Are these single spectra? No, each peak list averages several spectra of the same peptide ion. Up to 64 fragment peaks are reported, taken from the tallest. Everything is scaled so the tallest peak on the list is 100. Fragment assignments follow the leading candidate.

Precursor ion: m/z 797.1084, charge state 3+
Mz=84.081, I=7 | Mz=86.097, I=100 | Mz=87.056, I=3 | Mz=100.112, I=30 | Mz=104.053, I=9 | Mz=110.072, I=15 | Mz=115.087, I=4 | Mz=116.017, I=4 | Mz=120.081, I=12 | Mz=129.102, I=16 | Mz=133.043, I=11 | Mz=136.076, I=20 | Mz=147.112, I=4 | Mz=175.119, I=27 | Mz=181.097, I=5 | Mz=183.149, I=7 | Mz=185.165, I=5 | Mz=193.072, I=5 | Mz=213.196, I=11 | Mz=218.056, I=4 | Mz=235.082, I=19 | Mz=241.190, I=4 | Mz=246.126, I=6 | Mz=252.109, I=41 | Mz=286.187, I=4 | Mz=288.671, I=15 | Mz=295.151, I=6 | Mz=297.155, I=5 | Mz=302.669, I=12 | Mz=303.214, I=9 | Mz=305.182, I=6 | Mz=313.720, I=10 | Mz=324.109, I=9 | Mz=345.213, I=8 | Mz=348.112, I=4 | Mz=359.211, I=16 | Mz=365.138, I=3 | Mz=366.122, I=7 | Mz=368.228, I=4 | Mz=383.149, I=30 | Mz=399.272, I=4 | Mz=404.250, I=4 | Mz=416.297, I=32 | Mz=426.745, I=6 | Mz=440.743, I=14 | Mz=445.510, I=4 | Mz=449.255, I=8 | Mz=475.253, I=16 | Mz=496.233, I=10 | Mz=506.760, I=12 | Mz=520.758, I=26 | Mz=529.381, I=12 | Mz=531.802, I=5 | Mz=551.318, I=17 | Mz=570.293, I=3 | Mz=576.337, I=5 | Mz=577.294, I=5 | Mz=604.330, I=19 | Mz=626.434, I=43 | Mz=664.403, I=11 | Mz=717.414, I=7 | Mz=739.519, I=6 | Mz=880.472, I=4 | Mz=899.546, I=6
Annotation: immonium L/I = 86.097 | y5 = 626.434 | b2 = 252.109 | y3 = 416.297 | b3 = 383.149 | y1 = 175.119 | immonium Y = 136.076 | b2-17 = 235.082 | immonium H = 110.072 | y4 = 529.381 | immonium C(cam) = 133.043 | b4 = 496.233 | y5^2 = 313.720 | y2 = 303.214 | immonium M = 104.053 | immonium K-17 = 84.081 | b3-17 = 366.122 | y7 = 899.546 | y6 = 739.519 | b5-18 = 577.294 | y2-17 = 286.187 | y3-17 = 399.272 | b3-18 = 365.138 | a1 = 87.056
Suggested sequence: NHMLVGGVRPH[+15.9949]LYC[+57.0215]LPILKR
Confidence in the match: 95%
Other candidates: NHMLVGGVRP[+15.9949]HLYC[+57.0215]LPILKR [5%]
The doubt is over which residue is modified.
Chemical formula: C107H177N33O25S2
Calculated monoisotopic mass: 2388.3035 Da
Explained intensity: 54%
Bond coverage: 10 of 19
From protein: Dihydroorotase (pyrC, P05020)
Residues: 209-228
Residues the ladder does not order: N1-H2, V5-Y13

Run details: Organism(s): Escherichia coli. How were the ions fragmented? By HCD.